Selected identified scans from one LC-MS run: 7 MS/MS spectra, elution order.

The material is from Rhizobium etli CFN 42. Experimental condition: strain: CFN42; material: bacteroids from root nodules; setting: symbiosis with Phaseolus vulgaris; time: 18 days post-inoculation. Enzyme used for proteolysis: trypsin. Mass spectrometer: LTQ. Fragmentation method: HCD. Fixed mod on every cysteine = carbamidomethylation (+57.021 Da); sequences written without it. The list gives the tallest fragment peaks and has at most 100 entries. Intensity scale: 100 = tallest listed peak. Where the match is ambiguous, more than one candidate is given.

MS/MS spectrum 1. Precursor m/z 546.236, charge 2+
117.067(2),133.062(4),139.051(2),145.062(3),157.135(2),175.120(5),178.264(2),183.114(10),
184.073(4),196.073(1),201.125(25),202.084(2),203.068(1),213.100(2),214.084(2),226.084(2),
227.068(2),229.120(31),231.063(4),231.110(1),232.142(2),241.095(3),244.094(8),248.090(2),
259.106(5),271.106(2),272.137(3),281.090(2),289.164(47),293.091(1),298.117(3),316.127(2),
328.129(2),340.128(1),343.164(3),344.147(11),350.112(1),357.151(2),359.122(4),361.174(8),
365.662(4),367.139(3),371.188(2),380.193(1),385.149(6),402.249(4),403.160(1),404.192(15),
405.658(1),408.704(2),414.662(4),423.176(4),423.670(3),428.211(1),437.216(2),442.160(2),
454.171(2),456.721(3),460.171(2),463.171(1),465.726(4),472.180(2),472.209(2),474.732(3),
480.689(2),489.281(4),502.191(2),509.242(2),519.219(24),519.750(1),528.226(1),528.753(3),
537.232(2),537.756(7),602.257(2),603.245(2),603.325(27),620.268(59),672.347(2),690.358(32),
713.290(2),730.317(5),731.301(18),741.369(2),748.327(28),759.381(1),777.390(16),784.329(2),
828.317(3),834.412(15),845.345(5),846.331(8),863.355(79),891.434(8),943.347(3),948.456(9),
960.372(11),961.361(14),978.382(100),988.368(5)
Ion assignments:
m/z 175.120: y1
m/z 289.164: y2
m/z 404.192: y3
m/z 519.219: y4
m/z 620.268: y5
m/z 748.327: y6
m/z 863.355: y7
m/z 978.382: y8
m/z 229.120: b2
m/z 344.147: b3
m/z 472.209: b4
m/z 272.137: y2-17
m/z 502.191: y4-17
m/z 602.257: y5-18
m/z 603.245: y5-17
m/z 730.317: y6-18
m/z 731.301: y6-17
m/z 365.662: y6-18^2
m/z 845.345: y7-18
m/z 846.331: y7-17
m/z 423.176: y7-18^2
m/z 423.670: y7-17^2
m/z 960.372: y8-18
m/z 961.361: y8-17
m/z 480.689: y8-18^2
m/z 201.125: a2
m/z 537.232: prec-18^2
m/z 203.068: DD-28 internal
m/z 231.063: DD internal
m/z 244.094: DQ internal
m/z 359.122: DDQ internal
m/z 460.171: DDQT internal
Possible peptides: {"IDDQTDDNR": 0.99}
Monoisotopic mass: 1090.4527 Da; Explained intensity: 67%; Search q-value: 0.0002

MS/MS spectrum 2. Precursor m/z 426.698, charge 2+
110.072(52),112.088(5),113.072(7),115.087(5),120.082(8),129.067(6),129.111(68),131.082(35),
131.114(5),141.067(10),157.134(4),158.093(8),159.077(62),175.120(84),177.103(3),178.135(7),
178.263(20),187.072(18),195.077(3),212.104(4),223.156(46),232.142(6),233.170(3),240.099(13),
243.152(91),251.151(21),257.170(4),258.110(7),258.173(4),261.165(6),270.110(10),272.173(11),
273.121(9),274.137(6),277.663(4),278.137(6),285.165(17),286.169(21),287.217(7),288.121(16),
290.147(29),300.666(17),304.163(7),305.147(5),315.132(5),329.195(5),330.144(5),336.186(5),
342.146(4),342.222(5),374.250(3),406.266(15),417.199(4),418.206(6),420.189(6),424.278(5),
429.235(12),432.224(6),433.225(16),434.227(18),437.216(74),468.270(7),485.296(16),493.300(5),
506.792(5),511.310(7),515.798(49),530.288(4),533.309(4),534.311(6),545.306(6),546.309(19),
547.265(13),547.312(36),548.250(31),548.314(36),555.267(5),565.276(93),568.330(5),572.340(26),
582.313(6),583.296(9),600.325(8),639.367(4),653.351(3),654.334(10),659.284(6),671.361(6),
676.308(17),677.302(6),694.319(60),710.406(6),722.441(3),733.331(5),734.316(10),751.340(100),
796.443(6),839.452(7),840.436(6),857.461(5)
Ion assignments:
m/z 175.120: y1
m/z 290.147: y2
m/z 437.216: y3
m/z 565.276: y4
m/z 694.319: y5
m/z 751.340: y6
m/z 159.077: b2
m/z 288.121: b3
m/z 158.093: y1-17
m/z 273.121: y2-17
m/z 420.189: y3-17
m/z 547.265: y4-18
m/z 548.250: y4-17
m/z 274.137: y4-18^2
m/z 676.308: y5-18
m/z 733.331: y6-18
m/z 734.316: y6-17
m/z 141.067: b2-18
m/z 270.110: b3-18
m/z 131.082: a2
m/z 187.072: GE internal
m/z 240.099: EQ-18 internal
m/z 258.110: EQ internal
m/z 315.132: GEQ internal
m/z 112.088: immonium R-17
m/z 120.082: immonium F
Possible peptides: {"TGEQFDR": 0.99}
Monoisotopic mass: 851.3773 Da; Explained intensity: 45%; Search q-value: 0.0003

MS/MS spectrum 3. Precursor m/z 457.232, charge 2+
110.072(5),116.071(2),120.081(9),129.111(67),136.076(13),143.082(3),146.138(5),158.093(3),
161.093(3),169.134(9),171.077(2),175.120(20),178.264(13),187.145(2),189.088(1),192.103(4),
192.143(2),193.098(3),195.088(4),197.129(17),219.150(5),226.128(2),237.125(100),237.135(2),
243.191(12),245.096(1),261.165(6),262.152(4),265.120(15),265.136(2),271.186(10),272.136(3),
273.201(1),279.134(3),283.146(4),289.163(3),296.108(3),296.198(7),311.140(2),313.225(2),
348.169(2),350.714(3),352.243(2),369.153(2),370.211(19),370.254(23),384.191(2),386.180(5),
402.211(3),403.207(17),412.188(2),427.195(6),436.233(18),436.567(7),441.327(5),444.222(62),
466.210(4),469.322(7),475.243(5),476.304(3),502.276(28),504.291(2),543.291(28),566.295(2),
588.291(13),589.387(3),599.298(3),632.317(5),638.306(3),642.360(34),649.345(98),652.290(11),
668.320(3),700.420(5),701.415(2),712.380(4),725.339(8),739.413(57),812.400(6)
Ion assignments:
m/z 175.120: y1
m/z 289.163: y2
m/z 403.207: y3
m/z 502.276: y4
m/z 649.345: y5
m/z 265.120: b2
m/z 412.188: b3
m/z 158.093: y1-17
m/z 272.136: y2-17
m/z 386.180: y3-17
m/z 632.317: y5-17
m/z 237.125: a2
m/z 384.191: a3
m/z 120.081: immonium F
m/z 136.076: immonium Y
Possible peptides: {"TYFVNNR": 0.99}
Monoisotopic mass: 912.4454 Da; Explained intensity: 37%; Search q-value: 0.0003

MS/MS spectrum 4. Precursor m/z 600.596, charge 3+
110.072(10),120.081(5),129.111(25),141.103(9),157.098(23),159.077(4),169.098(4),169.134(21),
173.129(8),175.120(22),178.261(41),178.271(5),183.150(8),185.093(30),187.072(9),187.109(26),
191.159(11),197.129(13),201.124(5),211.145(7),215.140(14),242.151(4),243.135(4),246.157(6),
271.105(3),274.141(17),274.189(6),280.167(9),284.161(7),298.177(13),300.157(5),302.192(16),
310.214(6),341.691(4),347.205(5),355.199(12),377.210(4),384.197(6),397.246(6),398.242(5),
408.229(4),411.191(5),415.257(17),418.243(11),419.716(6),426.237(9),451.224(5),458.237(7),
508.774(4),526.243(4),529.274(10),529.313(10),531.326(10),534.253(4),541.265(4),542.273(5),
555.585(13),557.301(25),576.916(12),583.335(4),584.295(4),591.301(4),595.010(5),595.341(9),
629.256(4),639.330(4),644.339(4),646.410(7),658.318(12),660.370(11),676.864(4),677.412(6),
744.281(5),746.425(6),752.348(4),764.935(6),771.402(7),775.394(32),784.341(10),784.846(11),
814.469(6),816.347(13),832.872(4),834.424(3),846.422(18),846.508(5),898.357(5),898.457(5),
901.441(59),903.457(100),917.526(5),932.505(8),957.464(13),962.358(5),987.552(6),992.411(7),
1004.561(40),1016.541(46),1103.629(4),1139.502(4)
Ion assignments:
m/z 175.120: y1
m/z 629.256: y4
m/z 744.281: y5
m/z 962.358: y7
m/z 816.347: y13^2
m/z 576.916: y14^3
m/z 169.098: b2
m/z 419.716: b8^2
m/z 898.357: y7-64
m/z 1139.502: y9-64
m/z 141.103: a2
m/z 110.072: immonium H
m/z 120.081: immonium F
Possible peptides: {"APGYAHLQAM[Oxidation]DFM[Oxidation]CR": 0.90}
Monoisotopic mass: 1798.7589 Da; Explained intensity: 9%; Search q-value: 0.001

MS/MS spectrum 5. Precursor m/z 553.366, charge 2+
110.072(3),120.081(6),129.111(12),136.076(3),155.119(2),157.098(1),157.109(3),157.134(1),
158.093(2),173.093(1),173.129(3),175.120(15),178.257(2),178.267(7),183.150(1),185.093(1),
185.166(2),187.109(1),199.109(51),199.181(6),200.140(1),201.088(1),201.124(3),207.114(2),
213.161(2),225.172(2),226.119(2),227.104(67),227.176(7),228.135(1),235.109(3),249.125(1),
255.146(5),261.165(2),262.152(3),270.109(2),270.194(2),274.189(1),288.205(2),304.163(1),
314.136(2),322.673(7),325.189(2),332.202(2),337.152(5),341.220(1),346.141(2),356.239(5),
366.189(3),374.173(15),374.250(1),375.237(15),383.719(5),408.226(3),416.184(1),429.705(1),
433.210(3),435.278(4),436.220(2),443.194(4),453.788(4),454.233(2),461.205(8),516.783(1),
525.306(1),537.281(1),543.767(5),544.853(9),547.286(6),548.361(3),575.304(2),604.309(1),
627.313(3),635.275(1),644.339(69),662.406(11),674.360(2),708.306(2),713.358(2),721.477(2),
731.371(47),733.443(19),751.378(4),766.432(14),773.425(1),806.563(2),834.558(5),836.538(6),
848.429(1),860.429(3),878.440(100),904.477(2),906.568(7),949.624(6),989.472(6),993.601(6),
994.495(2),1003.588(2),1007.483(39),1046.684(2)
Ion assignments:
m/z 175.120: y1
m/z 836.538: y8
m/z 949.624: y9
m/z 270.194: b2
m/z 721.477: b7
m/z 834.558: b8
m/z 157.109: y1-18
m/z 158.093: y1-17
m/z 255.146: y2-17
m/z 806.563: a8
m/z 544.853: prec-17^2
Possible peptides: {"RLPLAVALPR": 0.90}
Monoisotopic mass: 1104.7131 Da; Explained intensity: 8%; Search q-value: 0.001

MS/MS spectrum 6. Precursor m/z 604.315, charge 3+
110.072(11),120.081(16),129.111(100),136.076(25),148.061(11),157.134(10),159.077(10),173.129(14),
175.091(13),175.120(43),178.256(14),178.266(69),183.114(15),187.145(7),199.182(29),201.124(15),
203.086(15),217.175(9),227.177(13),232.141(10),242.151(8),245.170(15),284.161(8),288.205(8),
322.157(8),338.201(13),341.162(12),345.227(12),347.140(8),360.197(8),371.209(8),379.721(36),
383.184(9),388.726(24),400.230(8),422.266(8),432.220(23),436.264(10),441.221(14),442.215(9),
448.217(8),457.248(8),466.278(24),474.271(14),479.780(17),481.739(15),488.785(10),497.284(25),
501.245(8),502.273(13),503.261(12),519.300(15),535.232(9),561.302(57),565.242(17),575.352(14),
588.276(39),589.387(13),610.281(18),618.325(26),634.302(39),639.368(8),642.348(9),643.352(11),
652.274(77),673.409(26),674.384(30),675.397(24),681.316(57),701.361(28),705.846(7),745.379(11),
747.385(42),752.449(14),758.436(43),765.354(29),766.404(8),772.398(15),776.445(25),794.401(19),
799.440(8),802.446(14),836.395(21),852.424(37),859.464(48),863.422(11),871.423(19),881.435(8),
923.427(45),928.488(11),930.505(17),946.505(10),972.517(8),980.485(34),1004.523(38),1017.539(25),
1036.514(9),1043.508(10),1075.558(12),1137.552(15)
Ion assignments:
m/z 175.120: y1
m/z 232.141: y2
m/z 345.227: y3
m/z 474.271: y4
m/z 561.302: y5
m/z 674.384: y6
m/z 802.446: y7
m/z 859.464: y8
m/z 930.505: y9
m/z 1017.539: y10
m/z 610.281: b6
m/z 681.316: b7
m/z 341.162: b7^2
m/z 794.401: b8
m/z 881.435: b9
m/z 441.221: b9^2
m/z 1137.552: b12
m/z 863.422: b9-18
m/z 432.220: b9-18^2
m/z 766.404: a8
m/z 242.151: GAL internal
m/z 110.072: immonium H
Possible peptides: {"HGVVCGALSAGQLSELGR": 0.99}
Monoisotopic mass: 1809.9156 Da; Explained intensity: 24%; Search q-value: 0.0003
Another precursor seems to contribute: MAGSLIMAAADR, charge 2, m/z 603.80; its peaks: b2 203.086, b4 347.140, y5 503.261, y6 634.302, y7 747.385, y10 1004.523, y11 1075.558

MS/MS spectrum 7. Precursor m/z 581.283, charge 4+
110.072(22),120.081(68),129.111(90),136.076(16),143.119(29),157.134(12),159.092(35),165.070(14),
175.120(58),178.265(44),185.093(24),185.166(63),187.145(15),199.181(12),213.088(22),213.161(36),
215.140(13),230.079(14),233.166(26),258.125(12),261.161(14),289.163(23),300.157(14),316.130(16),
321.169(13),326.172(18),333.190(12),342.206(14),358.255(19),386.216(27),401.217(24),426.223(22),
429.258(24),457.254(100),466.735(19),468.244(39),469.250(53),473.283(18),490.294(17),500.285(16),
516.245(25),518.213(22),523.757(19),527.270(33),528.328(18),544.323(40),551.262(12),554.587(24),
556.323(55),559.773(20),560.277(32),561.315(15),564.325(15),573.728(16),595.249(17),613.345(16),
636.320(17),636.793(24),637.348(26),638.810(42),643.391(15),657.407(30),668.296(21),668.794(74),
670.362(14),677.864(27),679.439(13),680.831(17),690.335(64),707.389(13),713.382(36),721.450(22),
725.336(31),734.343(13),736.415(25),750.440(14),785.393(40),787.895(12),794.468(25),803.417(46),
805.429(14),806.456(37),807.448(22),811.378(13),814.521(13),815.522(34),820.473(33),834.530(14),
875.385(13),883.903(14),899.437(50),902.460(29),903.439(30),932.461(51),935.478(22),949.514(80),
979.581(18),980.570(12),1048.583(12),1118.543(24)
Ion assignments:
m/z 175.120: y1
m/z 289.163: y3
m/z 426.223: y4
m/z 527.270: y5
m/z 690.335: y6
m/z 803.417: y7
m/z 932.461: y8
m/z 466.735: y8^2
m/z 1118.543: y9
m/z 559.773: y9^2
m/z 638.810: y11^2
m/z 883.903: y16^2
m/z 386.216: b3
m/z 457.254: b4
m/z 556.323: b5
m/z 613.345: b6
m/z 670.362: b7
m/z 785.393: b8
m/z 899.437: b9
m/z 523.757: b10^2
m/z 551.262: y9-17^2
m/z 875.385: y16-17^2
m/z 429.258: a4
m/z 528.328: a5
m/z 230.079: GGD internal
m/z 110.072: immonium H
m/z 120.081: immonium F
m/z 136.076: immonium Y
m/z 159.092: immonium W
Possible peptides: {"RTQAVGGDNFSAWEIYTHGGR": 0.99}
Monoisotopic mass: 2321.0937 Da; Explained intensity: 35%; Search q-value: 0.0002